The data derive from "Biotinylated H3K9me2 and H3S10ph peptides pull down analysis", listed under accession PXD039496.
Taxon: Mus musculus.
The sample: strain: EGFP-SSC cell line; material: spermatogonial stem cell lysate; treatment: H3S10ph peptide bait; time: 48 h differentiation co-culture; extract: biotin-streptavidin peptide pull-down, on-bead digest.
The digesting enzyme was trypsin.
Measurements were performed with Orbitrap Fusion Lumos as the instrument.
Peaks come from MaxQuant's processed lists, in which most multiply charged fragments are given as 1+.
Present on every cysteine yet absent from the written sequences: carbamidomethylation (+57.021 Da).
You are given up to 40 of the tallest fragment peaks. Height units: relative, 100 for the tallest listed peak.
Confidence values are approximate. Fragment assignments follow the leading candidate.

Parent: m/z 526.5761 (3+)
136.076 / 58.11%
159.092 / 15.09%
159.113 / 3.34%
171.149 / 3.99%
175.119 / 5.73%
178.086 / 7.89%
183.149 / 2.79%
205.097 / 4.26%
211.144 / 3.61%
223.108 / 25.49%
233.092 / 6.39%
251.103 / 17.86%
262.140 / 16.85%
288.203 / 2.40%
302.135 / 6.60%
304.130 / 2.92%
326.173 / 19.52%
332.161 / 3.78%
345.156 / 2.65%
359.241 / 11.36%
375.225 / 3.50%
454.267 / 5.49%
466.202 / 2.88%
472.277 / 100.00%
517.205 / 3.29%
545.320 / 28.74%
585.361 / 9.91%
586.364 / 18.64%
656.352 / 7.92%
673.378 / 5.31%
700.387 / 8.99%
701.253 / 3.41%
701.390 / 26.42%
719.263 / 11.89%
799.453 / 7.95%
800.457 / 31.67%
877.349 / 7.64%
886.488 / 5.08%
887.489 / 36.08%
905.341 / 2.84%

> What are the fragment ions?
Y immonium at 136.076 | W immonium at 159.092 | y1 at 175.119 | a2 at 223.108 | b2-H2O at 233.092 | b2 at 251.103 | y2 at 288.203 | y3 at 359.241 | b4 at 517.205 | y4 at 545.320 | y5-NH3 at 656.352 | y5 at 673.378 | b6-H2O at 701.253 | b6 at 719.263 | a7 at 877.349 | b7 at 905.341

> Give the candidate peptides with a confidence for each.
YSHESDWQWALR, 0.99

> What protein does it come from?
NF-kappa-B-repressing factor (Nkrf, A0A668KL68), residues 43 to 54.

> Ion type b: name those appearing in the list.
b2, b4, b6 and b7.

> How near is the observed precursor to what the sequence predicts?
Calculation gives m/z 526.5759, hence an error of +0.4 ppm.

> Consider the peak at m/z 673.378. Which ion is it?
The peak at m/z 673.378 is the ion y5, which here means the last 5 residues (QWALR), charge 1+.